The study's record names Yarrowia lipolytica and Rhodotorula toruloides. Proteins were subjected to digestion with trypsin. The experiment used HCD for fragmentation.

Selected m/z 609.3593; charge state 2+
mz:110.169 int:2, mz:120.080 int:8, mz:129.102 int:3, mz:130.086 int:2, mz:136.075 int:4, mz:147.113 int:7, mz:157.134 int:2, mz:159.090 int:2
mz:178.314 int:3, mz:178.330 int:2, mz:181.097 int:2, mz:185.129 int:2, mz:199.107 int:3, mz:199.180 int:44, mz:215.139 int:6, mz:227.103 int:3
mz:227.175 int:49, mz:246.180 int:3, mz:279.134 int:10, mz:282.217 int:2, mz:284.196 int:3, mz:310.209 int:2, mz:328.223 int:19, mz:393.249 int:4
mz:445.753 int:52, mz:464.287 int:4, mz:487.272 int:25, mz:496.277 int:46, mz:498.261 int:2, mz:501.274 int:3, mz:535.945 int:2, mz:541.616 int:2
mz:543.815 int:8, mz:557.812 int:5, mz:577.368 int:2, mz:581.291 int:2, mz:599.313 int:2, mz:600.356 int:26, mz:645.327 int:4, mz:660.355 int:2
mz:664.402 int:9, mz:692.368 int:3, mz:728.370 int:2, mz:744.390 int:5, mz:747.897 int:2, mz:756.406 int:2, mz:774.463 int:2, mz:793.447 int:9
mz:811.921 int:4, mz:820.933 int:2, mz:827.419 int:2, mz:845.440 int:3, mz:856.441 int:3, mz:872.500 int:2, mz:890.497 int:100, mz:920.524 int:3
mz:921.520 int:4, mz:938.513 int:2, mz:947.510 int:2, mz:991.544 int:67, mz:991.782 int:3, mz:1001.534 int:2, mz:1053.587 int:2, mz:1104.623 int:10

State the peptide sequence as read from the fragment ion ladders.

In neutral form, the 2+ precursor at m/z 609.3593 has a mass of 1216.704 Da.

y series, read from the C-terminus, starting from water plus a proton (19.018):
y1 147.113: +128.095 = K
y2 246.180: +99.067 = V
y3 393.249: +147.069 = F
y4 464.287: +71.038 = A
y5 577.368: +113.081 = L/I
y6 664.402: +87.034 = S
y7 793.447: +129.045 = E
y8 890.497: +97.050 = P
y9 991.544: +101.047 = T
y10 1104.623: +113.079 = L/I
MH+ minus the last y ion: 113.09 = L/I

Series: b; read from: N-terminus; start: a proton (1.007):
b2 227.175: +226.168 = possibly L/I + L/I
b3 328.223: +101.048 = T

The peptide in the match is ILTPESLAFVK, at 1216.707 Da by calculation. The ladders do not distinguish L from I.

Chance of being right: 99%
Ions assigned:
ion	m/z
imm. F	120.080
y1-H2O	129.102
y1-NH3	130.086
y1	147.113
int(LA-CO)	157.134
int(TP-H2O)	181.097
int(LA)	185.129
int(TP)	199.107
a2	199.180
int(LT)	215.139
int(PE)	227.103
b2	227.175
y2	246.180
b3-H2O	310.209
b3	328.223
y3	393.249
y8++	445.753
y4	464.287
y9-H2O++	487.272
y9++	496.277
y10-H2O++	543.815
y5	577.368
p-H2O++	600.356
int(PESLAF)	645.327
y6	664.402
y7	793.447
y8	890.497
y9	991.544
b10-H2O	1053.587
y10	1104.623